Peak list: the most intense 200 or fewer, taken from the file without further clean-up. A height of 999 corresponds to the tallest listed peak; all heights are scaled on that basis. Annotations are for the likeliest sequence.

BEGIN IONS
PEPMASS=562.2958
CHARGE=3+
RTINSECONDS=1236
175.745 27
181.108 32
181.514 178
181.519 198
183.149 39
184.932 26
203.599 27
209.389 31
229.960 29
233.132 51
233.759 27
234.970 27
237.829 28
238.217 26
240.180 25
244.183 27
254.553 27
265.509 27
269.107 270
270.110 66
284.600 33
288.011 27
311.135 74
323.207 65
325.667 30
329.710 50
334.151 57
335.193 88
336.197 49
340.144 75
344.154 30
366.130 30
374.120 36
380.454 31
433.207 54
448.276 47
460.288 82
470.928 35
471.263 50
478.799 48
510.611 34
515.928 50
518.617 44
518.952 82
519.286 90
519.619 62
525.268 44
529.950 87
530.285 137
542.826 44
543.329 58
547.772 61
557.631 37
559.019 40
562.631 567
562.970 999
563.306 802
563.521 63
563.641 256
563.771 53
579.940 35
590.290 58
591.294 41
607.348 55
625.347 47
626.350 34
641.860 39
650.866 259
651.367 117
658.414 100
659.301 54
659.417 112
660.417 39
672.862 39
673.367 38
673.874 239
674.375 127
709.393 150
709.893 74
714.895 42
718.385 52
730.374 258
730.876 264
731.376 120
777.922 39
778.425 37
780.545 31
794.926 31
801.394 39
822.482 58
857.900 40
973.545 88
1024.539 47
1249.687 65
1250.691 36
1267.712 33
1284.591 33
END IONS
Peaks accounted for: 269.107 is b2 | 270.110 is b2 isotope | 329.710 is y6++ | 335.193 is y3 | 340.144 is b3 | 448.276 is y4 | 518.617 is y14+++ | 518.952 is y14+++ isotope | 519.286 is y14+++ 2nd isotope | 519.619 is y14+++ 3rd isotope | 658.414 is y6
Suggested sequence: MHAPPKSDYPIITSK
Assignment confidence: strong
Molecular formula: C76H121N19O22S | Error: +0.1 ppm | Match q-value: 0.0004 | From protein: NAD(P)H dehydrogenase (quinone) (CHLRE_10g456050v5, Q19VH4) | Protein's organism: Chlamydomonas reinhardtii | Precursor neutral mass: 1683.866 Da | Stretches of unproven order: P4-Y9, P10-I11, T13-K15

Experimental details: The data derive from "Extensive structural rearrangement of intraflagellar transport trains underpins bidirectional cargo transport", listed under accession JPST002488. organism=Chlamydomonas reinhardtii. The sample: strain: CC-4422 (dhc1b-3, mt+); genotype: dhc1b-3 temperature-sensitive dynein-2 heavy chain mutant; material: cilia; treatment: 34 °C for 10 hours, in situ DSSO cross-linking; medium: Tris-acetate-phosphate (TAP); extract: DSSO cross-linked peptides, size exclusion chromatography fraction; fraction: SEC C4. Digestion was done with trypsin. What were the spectra measured on? Orbitrap Eclipse.